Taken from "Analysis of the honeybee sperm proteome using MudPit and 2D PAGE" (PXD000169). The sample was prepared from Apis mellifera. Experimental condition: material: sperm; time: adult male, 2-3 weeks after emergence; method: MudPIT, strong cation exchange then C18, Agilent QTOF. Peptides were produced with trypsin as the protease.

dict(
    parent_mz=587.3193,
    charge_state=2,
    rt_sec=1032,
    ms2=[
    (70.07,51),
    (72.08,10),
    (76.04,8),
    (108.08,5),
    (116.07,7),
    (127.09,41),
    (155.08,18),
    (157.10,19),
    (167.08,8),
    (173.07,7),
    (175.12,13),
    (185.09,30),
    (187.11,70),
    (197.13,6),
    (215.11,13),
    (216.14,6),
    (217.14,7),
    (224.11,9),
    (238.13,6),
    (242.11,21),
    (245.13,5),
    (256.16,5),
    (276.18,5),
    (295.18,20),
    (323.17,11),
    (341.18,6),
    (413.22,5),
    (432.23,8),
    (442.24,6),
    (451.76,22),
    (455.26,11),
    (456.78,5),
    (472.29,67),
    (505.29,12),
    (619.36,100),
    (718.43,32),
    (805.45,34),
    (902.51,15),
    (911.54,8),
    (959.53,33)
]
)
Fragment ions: y1 (175.12), y4 (472.29), y5 (619.36), y6 (718.43), y7 (805.45), y8 (902.51), y8(2+) (451.76), y9 (959.53), b2 (215.11), y4-17 (455.26), a2 (187.11), GP-28 internal (127.09), GP internal (155.08), VG internal (157.10), PS-18 internal (167.08), PS internal (185.09), PV internal (197.13), GPS-18 internal (224.11), GPS internal (242.11), FP internal (245.13), VGPS internal (341.18), imm P (70.07), imm V (72.08)
Putative IDs:
1) DVGPSVFPVTR (0.99)
Mods: none | Molecular formula: C53H84N14O16 | Theoretical neutral mass: 1172.6190 Da | Intensity explained: 83% | Backbone bonds with an ion: 7 of 10 | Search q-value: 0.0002 | From protein: Uncharacterized protein LOC107964671 (LOC107964671, A0A7M7L547) | Protein positions: 933-943 | Precursor neutral mass: 1172.624 Da | Specificity: one end was not made by the enzyme